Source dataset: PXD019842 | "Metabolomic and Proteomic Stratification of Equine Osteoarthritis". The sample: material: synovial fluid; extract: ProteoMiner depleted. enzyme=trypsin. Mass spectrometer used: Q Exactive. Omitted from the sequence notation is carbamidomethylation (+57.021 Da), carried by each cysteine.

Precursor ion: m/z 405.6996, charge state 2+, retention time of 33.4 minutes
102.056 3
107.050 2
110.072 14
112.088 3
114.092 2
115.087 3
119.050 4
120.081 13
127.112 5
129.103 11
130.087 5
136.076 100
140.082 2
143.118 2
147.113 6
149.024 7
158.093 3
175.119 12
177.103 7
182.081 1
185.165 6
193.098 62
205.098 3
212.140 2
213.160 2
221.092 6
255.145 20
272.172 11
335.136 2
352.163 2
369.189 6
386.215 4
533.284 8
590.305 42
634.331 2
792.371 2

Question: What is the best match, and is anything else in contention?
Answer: GYGFNPR (prob. 99%)

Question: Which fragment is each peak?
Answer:
- imm(Y), 136.076
- a2, 193.098
- y5, 590.305
- y2-NH3, 255.145
- imm(F), 120.081
- y1, 175.119
- y2, 272.172
- y4, 533.284
- int GF-CO, 177.103
- b2, 221.092
- y3-NH3, 369.189
- y3, 386.215
- int GF, 205.098
- y1-NH3, 158.093
- imm(R-NH3), 112.088

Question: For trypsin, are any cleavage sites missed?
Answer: None.